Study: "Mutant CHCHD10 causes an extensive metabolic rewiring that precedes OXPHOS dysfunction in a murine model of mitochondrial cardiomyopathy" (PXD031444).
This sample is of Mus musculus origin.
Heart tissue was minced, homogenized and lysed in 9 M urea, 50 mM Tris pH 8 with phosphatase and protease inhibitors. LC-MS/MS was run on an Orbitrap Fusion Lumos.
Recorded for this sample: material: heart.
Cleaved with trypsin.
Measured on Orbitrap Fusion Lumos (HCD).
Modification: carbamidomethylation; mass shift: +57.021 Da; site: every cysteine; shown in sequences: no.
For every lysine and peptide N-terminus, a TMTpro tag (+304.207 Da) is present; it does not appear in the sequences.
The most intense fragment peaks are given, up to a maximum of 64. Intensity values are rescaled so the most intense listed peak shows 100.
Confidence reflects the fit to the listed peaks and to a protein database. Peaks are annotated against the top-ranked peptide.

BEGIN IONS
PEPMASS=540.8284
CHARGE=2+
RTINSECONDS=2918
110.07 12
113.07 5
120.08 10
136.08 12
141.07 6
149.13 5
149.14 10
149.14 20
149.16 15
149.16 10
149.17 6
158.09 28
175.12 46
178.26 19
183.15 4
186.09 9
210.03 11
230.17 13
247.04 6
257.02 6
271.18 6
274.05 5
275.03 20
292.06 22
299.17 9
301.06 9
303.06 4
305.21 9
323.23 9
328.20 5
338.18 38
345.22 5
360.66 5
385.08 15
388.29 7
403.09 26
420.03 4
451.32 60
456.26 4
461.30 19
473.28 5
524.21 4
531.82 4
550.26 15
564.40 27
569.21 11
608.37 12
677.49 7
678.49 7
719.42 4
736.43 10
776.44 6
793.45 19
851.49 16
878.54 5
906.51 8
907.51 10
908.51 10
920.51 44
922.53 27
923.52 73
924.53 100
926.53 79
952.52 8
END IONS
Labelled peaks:
120.08: imm F
158.09: y1-NH3
175.12: y1
271.18: y2-NH3
305.21: cleaved tag
328.20: y3-NH3
345.22: y3
456.26: y4-NH3
461.30: b2
473.28: y4
531.82: parent-H2O^2
608.37: b3
719.42: y6
736.43: b4
776.44: b5-NH3
793.45: b5
Candidate: GVFQGLR
Conf.: confident
Other possibilities: nothing close
Modified residues: only the fixed ones; Chemical formula: C43[13C]7H82N12[15N]2O12; Calculated mass: 1079.6412 Da; Error: +1.0 ppm; Intensity explained: 19%; Bonds covered: 6 of 6; Species: Mus musculus; Precursor neutral mass: 1079.642 Da; Residues whose order the peaks leave open: none